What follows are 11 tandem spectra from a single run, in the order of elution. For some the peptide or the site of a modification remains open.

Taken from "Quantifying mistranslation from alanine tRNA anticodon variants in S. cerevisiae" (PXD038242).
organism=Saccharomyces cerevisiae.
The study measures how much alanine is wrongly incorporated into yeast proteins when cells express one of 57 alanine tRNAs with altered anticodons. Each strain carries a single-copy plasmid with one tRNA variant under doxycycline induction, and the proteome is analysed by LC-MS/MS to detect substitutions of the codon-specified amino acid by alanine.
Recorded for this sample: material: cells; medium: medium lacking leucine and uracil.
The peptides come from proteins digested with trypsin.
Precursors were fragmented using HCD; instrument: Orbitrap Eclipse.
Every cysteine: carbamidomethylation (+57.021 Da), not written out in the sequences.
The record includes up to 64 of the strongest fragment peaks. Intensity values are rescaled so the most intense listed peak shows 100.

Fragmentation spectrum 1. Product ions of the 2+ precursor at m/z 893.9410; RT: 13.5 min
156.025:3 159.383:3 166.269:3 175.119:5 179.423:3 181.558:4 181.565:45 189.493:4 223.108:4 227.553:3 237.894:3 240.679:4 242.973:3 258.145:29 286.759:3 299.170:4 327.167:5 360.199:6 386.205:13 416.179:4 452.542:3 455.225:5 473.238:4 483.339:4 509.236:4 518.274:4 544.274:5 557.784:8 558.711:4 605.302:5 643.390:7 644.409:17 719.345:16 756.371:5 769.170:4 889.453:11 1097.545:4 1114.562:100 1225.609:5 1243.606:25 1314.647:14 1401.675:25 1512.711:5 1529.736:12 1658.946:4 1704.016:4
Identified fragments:
* 175.119 = y1
* 360.199 = y3
* 518.274 = y5
* 605.302 = y6
* 719.345 = y7
* 889.453 = y8
* 1114.562 = y10
* 557.784 = y10++
* 1243.606 = y11
* 1314.647 = y12
* 1401.675 = y13
* 1529.736 = y14
* 258.145 = b2
* 386.205 = b3
* 473.238 = b4
* 544.274 = b5
* 1097.545 = y10-NH3
* 1512.711 = y14-NH3
* 756.371 = y14-H2O++
* 455.225 = b4-H2O
* 299.170 = int. K(ac)Q
* 416.179 = int. QSAE
Best hit: SK(ac)QSAEPQK(ac)NSSANAR
Conf.: 0.90
Other contenders: -
Explained intensity: 68%
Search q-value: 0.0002
Source protein: Ras-like protein 1 (RAS1, P01119)

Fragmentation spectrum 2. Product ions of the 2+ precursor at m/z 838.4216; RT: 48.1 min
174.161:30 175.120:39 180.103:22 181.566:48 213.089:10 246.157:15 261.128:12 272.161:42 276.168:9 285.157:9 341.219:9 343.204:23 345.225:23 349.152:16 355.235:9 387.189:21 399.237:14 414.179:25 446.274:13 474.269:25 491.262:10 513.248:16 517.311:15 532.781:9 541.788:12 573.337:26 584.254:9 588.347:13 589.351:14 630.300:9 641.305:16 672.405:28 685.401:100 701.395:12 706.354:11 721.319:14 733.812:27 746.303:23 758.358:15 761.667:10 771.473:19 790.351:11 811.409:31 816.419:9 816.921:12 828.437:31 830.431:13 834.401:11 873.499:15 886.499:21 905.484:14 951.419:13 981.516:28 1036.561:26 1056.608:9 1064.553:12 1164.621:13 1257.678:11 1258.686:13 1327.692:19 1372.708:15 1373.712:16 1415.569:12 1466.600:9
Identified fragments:
* 175.120 = y1
* 589.351 = y4
* 873.499 = y6
* 1036.561 = y7
* 1164.621 = y8
* 1327.692 = y9
* 349.152 = b3
Best hit: YGQYQYNK(ac)MK(ac)LR
Conf.: 0.40
Other contenders: -

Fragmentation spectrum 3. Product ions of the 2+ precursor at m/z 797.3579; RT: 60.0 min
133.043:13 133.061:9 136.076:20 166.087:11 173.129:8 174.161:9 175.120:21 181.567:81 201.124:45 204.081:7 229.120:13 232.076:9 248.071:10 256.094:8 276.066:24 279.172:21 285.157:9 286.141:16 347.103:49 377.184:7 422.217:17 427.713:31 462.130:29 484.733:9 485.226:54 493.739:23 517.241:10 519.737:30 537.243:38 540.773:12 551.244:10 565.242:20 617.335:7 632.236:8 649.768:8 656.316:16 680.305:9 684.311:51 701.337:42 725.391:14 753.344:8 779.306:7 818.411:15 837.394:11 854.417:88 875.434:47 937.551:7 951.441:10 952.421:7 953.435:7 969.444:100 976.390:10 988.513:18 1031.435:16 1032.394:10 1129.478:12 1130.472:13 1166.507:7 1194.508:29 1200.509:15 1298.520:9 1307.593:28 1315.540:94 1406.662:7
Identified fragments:
* 166.087 = y1
* 279.172 = y2
* 285.157 = b2
* 422.217 = b3
* 537.243 = b4
* 684.311 = b5
* 854.417 = b6
* 427.713 = b6++
* 969.444 = b7
* 485.226 = b7++
* 1129.478 = b8
* 565.242 = b8++
* 1200.509 = b9
* 1315.540 = b10
* 837.394 = b6-NH3
* 951.441 = b7-H2O
* 952.421 = b7-NH3
* 1298.520 = b10-NH3
* 656.316 = a5
* 201.124 = int. DI-CO
* 204.081 = int. CA-CO
* 229.120 = int. DI
* 232.076 = int. CA
* 248.071 = int. DC-CO
* 276.066 = int. DC
* 286.141 = int. K(ac)D
* 347.103 = int. DCA
* 462.130 = int. DCAD
* 133.043 = imm. C(cam)
* 1130.472 = b8 13C
Best hit: K(ac)NHDFK(ac)DCADIF
Conf.: 0.85
Other contenders: -
Explained intensity: 60%
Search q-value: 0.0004
Source protein: Oxysterol-binding protein homolog 1 (SWH1, P35845)

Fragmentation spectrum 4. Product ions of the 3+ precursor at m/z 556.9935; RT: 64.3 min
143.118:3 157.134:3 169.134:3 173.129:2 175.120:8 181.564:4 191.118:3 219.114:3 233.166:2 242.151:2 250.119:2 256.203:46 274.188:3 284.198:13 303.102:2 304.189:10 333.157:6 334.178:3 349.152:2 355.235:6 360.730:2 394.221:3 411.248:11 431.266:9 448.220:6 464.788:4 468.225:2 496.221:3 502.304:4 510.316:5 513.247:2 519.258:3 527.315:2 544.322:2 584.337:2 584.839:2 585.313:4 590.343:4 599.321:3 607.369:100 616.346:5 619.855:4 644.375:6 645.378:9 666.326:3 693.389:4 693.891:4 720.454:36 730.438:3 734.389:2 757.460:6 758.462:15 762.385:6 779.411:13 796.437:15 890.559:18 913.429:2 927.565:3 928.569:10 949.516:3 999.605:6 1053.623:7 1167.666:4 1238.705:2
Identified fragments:
* 175.120 = y1
* 274.188 = y2
* 411.248 = y3
* 510.316 = y4
* 607.369 = y5
* 304.189 = y5++
* 720.454 = y6
* 360.730 = y6++
* 890.559 = y7
* 1053.623 = y8
* 527.315 = y8++
* 1167.666 = y9
* 584.337 = y9++
* 1238.705 = y10
* 619.855 = y10++
* 693.389 = y11++
* 284.198 = b2
* 431.266 = b3
* 502.304 = b4
* 616.346 = b5
* 779.411 = b6
* 949.516 = b7
* 394.221 = y3-NH3
* 590.343 = y5-NH3
* 599.321 = b5-NH3
* 762.385 = b6-NH3
* 143.118 = a1
* 256.203 = a2
* 191.118 = int. FA-CO
* 219.114 = int. FA
* 333.157 = int. FAN
* 334.178 = int. YK(ac)
* 349.152 = int. ANY
* 448.220 = int. NYK(ac)
* 496.221 = int. FANY
* 519.258 = int. ANYK(ac)
* 584.839 = y9++ 13C
* 693.891 = y11++ 13C
Best hit: K(ac)LFANYK(ac)LPVHVR
Conf.: 0.80
Other contenders: (ac)-KLFANYK(ac)LPVHVR 0.05
The fragments leave the site open.
Source protein: NADPH--cytochrome P450 reductase (NCP1, P16603)

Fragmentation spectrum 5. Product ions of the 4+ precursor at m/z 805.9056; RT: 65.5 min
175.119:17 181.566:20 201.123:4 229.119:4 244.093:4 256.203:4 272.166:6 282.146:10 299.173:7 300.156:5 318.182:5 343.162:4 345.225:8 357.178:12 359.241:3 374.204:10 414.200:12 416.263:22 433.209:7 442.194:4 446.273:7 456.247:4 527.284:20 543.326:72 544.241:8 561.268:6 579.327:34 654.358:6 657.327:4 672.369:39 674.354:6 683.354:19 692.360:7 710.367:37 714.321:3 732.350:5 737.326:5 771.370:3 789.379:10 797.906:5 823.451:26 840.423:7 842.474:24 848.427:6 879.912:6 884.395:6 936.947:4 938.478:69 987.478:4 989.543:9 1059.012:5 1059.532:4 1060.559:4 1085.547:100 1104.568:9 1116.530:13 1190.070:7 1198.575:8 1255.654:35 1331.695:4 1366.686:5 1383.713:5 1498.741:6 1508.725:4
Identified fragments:
* 175.119 = y1
* 359.241 = y3
* 446.273 = y4
* 543.326 = y5
* 272.166 = y5++
* 672.369 = y6
* 842.474 = y7
* 989.543 = y8
* 1104.568 = y9
* 1331.695 = y11
* 1059.012 = b19++
* 1116.530 = b20++
* 1190.070 = b21++
* 654.358 = y6-H2O
* 879.912 = b16-H2O++
* 343.162 = int. GK(ac)D
* 433.209 = int. K(ac)DF
* 456.247 = int. LGK(ac)D
Best hit: ASTSQYLGAHNFHNFTLGK(ac)DFK(ac)EPSAIR
Conf.: 0.40
Other contenders: -

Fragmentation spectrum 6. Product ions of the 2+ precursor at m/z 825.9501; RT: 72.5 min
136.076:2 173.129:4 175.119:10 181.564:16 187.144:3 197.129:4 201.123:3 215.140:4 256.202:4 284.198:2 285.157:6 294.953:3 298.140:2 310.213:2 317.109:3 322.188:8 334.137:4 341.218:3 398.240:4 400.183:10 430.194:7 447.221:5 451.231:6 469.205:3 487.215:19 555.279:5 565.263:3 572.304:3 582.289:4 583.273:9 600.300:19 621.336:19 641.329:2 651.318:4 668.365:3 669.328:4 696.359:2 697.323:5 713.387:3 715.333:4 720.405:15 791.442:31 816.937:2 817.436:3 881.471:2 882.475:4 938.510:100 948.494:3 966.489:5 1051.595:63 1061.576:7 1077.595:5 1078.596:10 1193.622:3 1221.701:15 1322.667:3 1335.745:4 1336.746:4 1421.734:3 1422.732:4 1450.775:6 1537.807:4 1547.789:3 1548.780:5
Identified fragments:
* 175.119 = y1
* 322.188 = y2
* 451.231 = y3
* 621.336 = y4
* 720.405 = y5
* 791.442 = y6
* 938.510 = y7
* 1051.595 = y8
* 1221.701 = y9
* 1335.745 = y10
* 1450.775 = y11
* 1537.807 = y12
* 201.123 = b2
* 430.194 = b4
* 600.300 = b5
* 713.387 = b6
* 298.140 = b3-H2O
* 582.289 = b5-H2O
* 583.273 = b5-NH3
* 696.359 = b6-NH3
* 173.129 = a2
* 572.304 = a5
* 816.937 = parent-H2O++
* 817.436 = parent-NH3++
* 256.202 = int. K(ac)I-CO
* 284.198 = int. K(ac)I
* 285.157 = int. NK(ac)
* 317.109 = int. SDN
* 341.218 = int. AVK(ac)
* 398.240 = int. NK(ac)I
* 400.183 = int. DNK(ac)
* 487.215 = int. SDNK(ac)
* 1336.746 = y10 13C
Best hit: ISDNK(ac)IFAVK(ac)EFR
Conf.: 0.90
Other contenders: -
Explained intensity: 75%
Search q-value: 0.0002
Source protein: Nitrogen permease reactivator protein (NPR1, P22211)

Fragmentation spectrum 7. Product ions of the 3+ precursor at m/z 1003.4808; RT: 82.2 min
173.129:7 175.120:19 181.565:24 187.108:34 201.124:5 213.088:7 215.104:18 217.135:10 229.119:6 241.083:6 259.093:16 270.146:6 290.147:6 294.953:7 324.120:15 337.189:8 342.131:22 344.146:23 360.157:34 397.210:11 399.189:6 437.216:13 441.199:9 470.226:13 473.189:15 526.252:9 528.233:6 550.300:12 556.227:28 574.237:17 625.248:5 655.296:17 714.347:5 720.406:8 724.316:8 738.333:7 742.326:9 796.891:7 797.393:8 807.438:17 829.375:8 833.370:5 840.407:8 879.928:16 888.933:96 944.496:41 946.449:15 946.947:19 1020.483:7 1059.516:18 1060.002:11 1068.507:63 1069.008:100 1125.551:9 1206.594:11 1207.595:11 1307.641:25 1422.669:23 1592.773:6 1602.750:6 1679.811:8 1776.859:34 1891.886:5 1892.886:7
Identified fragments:
* 175.120 = y1
* 290.147 = y2
* 437.216 = y3
* 550.300 = y4
* 720.406 = y5
* 807.438 = y6
* 944.496 = y7
* 1059.516 = y8
* 1206.594 = y9
* 1307.641 = y10
* 1422.669 = y11
* 1592.773 = y12
* 796.891 = y12++
* 1679.811 = y13
* 840.407 = y13++
* 1776.859 = y14
* 888.933 = y14++
* 1891.886 = y15
* 946.449 = y15++
* 1068.507 = y17++
* 215.104 = b2
* 344.146 = b3
* 473.189 = b4
* 574.237 = b5
* 879.928 = y14-H2O++
* 1060.002 = y17-NH3++
* 556.227 = b5-H2O
* 655.296 = b6-H2O
* 742.326 = b7-H2O
* 187.108 = a2
* 173.129 = int. TV-CO
* 201.124 = int. TV
* 213.088 = int. DP
* 229.119 = int. VE
* 241.083 = int. EE-H2O
* 259.093 = int. EE
* 360.157 = int. PFD
* 470.226 = int. DPSK(ac)
* 714.347 = int. PFDPSK(ac)
* 797.393 = y12++ 13C
* 946.947 = y15++ 13C
* 1069.008 = y17++ 13C
* 1207.595 = y9 13C
* 1892.886 = y15 13C
Best hit: DVEETVSIPFDPSK(ac)DTFDHSK(ac)LFDR
Conf.: 0.90
Other contenders: -
Explained intensity: 82%
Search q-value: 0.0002
Source protein: Endoplasmic reticulum transmembrane helix translocase (SPF1, P39986)

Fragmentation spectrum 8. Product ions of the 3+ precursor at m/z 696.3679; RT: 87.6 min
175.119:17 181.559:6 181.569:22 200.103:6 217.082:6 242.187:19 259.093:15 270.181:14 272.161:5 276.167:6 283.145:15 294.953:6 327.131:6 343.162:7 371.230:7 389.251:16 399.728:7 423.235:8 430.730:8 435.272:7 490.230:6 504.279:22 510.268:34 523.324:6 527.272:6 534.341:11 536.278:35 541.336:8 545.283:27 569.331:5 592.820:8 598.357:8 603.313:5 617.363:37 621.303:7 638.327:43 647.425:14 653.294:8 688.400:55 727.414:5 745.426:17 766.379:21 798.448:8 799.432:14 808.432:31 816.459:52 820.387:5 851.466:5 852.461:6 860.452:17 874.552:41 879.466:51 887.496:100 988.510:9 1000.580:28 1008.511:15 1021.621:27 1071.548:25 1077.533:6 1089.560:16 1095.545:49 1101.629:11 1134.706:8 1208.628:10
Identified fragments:
* 175.119 = y1
* 276.167 = y2
* 423.235 = y3
* 510.268 = y4
* 638.327 = y5
* 808.432 = y6
* 1008.511 = y8
* 1095.545 = y9
* 653.294 = b5
* 766.379 = b6
* 879.466 = b7
* 1208.628 = b10
* 621.303 = y5-NH3
* 1077.533 = y9-H2O
* 851.466 = y14-H2O++
* 283.145 = a2
* 343.162 = int. GDK(ac)
* 490.230 = int. FGDK(ac)
Best hit: YFGDK(ac)LLISEAK(ac)QSFTR
Conf.: 0.90
Other contenders: -
Explained intensity: 30%
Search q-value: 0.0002
Source protein: Ribosomal RNA-processing protein 9 (RRP9, Q06506)

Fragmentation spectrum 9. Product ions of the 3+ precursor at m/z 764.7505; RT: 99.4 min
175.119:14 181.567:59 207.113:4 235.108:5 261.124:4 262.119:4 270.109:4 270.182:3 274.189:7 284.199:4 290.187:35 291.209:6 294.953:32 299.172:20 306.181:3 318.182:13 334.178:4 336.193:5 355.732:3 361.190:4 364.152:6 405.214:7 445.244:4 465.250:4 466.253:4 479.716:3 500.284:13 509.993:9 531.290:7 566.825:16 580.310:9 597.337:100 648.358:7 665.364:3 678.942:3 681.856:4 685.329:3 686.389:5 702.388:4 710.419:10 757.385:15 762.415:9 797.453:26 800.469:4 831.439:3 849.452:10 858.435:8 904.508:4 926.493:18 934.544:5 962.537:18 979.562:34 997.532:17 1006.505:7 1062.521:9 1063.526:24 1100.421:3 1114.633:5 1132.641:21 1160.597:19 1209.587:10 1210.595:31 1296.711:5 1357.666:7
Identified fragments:
* 175.119 = y1
* 500.284 = y4
* 597.337 = y5
* 299.172 = y5++
* 710.419 = y6
* 797.453 = y7
* 926.493 = y8
* 997.532 = y9
* 1160.597 = y10
* 261.124 = b2
* 445.244 = b4
* 702.388 = b6
* 849.452 = b7
* 962.537 = b8
* 1132.641 = b9
* 566.825 = b9++
* 648.358 = b10++
* 580.310 = y5-NH3
* 831.439 = b7-H2O
* 1114.633 = b9-H2O
* 934.544 = a8
* 207.113 = int. YA-CO
* 235.108 = int. YA
* 284.199 = int. IK(ac)
* 290.187 = int. K(ac)F-CO
* 306.181 = int. K(ac)Y-CO
* 318.182 = int. K(ac)F
* 334.178 = int. K(ac)Y
* 364.152 = int. YAE
* 405.214 = int. SK(ac)F
* 686.389 = int. PALSK(ac)F
Best hit: YPALSK(ac)FIK(ac)YAESLPPVER
Conf.: 0.70
Other contenders: -

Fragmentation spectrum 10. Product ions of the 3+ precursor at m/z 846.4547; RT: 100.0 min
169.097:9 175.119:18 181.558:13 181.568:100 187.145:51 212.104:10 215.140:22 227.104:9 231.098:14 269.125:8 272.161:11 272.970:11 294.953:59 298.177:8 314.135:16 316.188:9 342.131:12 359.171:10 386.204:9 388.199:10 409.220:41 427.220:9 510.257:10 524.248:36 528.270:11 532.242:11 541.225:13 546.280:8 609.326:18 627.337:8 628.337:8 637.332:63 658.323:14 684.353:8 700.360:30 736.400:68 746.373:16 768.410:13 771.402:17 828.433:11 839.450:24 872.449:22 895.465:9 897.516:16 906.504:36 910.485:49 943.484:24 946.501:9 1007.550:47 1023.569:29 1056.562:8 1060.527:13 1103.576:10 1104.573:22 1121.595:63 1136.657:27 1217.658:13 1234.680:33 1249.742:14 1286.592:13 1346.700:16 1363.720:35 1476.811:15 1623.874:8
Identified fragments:
* 175.119 = y1
* 409.220 = y3
* 524.248 = y4
* 637.332 = y5
* 736.400 = y6
* 906.504 = y7
* 1007.550 = y8
* 1121.595 = y9
* 1234.680 = y10
* 1363.720 = y11
* 1476.811 = y12
* 1623.874 = y13
* 946.501 = y16++
* 215.140 = b2
* 316.188 = b3
* 546.280 = b5
* 1060.527 = b10
* 1103.576 = y9-H2O
* 1104.573 = y9-NH3
* 1217.658 = y10-NH3
* 609.326 = y10-NH3++
* 1346.700 = y11-NH3
* 298.177 = b3-H2O
* 427.220 = b4-H2O
* 528.270 = b5-H2O
* 627.337 = b6-H2O
* 684.353 = b7-H2O
* 187.145 = a2
* 212.104 = int. PN
* 231.098 = int. TE
* 269.125 = int. GPN
* 272.161 = int. TK(ac)
* 359.171 = int. PNF
* 386.204 = int. NTK(ac)
* 628.337 = b6-H2O 13C
Best hit: TLTETVGPNFLELNTK(ac)VLDSFR as its M+1 isotope
Conf.: 0.99
Other contenders: -
Explained intensity: 56%
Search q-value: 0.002
Source protein: AP-1 accessory protein LAA1 (LAA1, P39526)

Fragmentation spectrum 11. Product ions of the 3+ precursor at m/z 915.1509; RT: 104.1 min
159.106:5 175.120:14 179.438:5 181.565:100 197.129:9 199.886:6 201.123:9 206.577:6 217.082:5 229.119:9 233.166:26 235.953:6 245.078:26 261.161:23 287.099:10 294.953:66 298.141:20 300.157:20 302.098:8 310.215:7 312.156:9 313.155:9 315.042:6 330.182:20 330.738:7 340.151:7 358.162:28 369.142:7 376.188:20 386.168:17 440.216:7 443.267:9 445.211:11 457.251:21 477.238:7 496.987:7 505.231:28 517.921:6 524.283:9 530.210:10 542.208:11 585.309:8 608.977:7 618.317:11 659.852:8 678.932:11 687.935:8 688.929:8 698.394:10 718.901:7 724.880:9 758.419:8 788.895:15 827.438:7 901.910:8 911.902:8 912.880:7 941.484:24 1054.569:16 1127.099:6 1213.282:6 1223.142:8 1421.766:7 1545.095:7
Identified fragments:
* 175.120 = y1
* 457.251 = y4
* 585.309 = y5
* 698.394 = y6
* 827.438 = y7
* 941.484 = y8
* 1054.569 = y9
* 300.157 = b2
* 659.852 = b10++
* 788.895 = b12++
Best hit: K(ac)ELEQK(ac)IHEVEEILNELQPNAR
Conf.: 0.40
Other contenders: -